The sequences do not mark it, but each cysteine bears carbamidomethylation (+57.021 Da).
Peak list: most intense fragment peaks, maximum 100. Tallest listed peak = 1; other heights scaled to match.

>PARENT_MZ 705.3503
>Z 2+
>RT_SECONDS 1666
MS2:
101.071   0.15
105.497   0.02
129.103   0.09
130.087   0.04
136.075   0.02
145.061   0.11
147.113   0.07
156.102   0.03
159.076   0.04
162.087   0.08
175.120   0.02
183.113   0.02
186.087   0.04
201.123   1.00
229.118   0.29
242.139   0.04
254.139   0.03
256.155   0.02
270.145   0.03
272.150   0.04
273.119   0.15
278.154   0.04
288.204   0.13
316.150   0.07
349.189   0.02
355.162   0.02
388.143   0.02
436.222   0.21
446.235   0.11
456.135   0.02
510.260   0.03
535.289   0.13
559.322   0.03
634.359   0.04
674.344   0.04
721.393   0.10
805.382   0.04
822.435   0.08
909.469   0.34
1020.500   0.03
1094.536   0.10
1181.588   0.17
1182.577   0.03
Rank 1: DISGQSTSVVSAMK
Confidence: near certain
Modifications: none; Chemical formula: C57H100N16O23S; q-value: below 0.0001; Species: Myxococcus xanthus; Neutral mass: 1408.686 Da; Stretches of unproven order: D1-I2, G4-Q5
Matched peaks:
mz,ion
147.113,y1
278.154,y2
349.189,y3
436.222,y4
535.289,y5
634.359,y6
721.393,y7
822.435,y8
909.469,y9
1094.536,y11
1181.588,y12
229.118,b2
316.150,b3
129.103,y1-H2O
130.087,y1-NH3
446.235,y9-H2O^2
1020.500,y10-NH3
510.260,y10-H2O^2
355.162,b4-H2O
201.123,a2
145.061,int SG
159.076,int SA
186.087,int GQ
273.119,int SGQ
101.071,imm(Q)

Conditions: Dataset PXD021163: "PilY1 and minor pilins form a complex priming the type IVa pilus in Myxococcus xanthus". Derived from Myxococcus xanthus DK 1622. Recorded for this sample: strain: DK1622 derivative. The digestion used trypsin. The instrument was Q Exactive.